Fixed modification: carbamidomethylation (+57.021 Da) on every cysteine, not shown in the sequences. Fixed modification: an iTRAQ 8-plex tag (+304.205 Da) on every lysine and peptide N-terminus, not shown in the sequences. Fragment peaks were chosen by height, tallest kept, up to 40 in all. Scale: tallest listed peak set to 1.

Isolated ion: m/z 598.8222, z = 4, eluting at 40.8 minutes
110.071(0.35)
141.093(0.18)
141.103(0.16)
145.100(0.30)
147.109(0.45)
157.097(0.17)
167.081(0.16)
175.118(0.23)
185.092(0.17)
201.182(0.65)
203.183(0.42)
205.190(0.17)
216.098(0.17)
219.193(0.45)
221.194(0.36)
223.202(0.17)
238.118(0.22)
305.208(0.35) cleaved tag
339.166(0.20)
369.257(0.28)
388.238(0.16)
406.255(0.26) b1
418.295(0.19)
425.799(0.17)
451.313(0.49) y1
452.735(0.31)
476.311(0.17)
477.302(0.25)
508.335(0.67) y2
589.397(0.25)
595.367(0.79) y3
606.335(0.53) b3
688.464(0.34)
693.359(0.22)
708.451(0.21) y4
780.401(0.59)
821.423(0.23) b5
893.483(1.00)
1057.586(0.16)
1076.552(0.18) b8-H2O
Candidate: TAESQTATPSATSFLSGK
Estimated confidence: 99%
Lower-ranked matches: none
Mods: only the fixed ones; Calculated mass: 2391.2743 Da; Error: -6.1 ppm; Backbone bonds with an ion: 7 of 17; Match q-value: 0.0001; Order not fixed by the main ion series: A2-E3, S4-Q5, T6-F14

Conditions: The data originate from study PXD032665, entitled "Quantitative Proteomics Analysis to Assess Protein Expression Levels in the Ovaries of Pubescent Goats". The sample under study is from Capra hircus. Experimental condition: strain: Anhui white goat; material: ovary; itraq mix: prepubertal and pubertal ovaries. Proteins were subjected to digestion with trypsin. The instrument used was Q Exactive HF.